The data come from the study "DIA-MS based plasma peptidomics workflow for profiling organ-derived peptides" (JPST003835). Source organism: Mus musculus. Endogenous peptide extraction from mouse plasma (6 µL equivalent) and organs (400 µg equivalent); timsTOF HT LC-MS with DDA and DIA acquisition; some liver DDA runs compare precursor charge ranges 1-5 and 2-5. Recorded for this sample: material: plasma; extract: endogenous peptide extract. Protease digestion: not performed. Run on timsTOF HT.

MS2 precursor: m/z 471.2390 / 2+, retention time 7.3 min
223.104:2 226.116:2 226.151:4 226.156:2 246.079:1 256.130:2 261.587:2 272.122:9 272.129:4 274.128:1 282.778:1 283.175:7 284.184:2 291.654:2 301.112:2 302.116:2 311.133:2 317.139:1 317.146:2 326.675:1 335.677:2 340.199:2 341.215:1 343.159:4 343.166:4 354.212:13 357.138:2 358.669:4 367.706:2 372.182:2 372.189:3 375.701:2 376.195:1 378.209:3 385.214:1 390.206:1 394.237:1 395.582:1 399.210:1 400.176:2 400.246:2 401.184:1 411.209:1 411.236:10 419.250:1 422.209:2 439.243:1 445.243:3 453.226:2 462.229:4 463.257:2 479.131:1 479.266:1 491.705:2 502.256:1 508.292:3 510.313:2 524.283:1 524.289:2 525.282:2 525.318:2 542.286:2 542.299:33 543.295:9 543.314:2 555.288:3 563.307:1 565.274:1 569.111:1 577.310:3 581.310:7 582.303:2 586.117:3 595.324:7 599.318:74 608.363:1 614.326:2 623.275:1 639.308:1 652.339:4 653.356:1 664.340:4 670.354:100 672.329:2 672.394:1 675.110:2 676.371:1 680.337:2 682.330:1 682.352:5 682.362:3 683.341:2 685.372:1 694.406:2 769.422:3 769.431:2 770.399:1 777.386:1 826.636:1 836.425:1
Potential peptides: {"DGVAGPKGPSG": 0.99}
Elemental formula: C39H64N12O15 | Error: +2.2 ppm | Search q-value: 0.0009 | From protein: Collagen alpha-1(I) chain (Col1a1, P11087) | Position in protein: 488-498 | Measured neutral mass: 940.463 Da | Stretches of unproven order: D1-G2, S10-G11
Assigned peaks: 317.146 y4; 445.243 y5; 542.299 y6; 599.318 y7; 670.354 y8; 335.677 y8++; 769.422 y9; 385.214 y9++; 272.122 b3; 343.159 b4; 400.176 b5; 682.352 b8; 390.206 b9++; 524.283 y6-H2O; 581.310 y7-H2O; 652.339 y8-H2O; 326.675 y8-H2O++; 664.340 b8-H2O; 372.189 a5; 462.229 precursor-H2O++; 226.156 internal PK; 283.175 internal GPK; 340.199 internal GPKG; 354.212 internal AGPK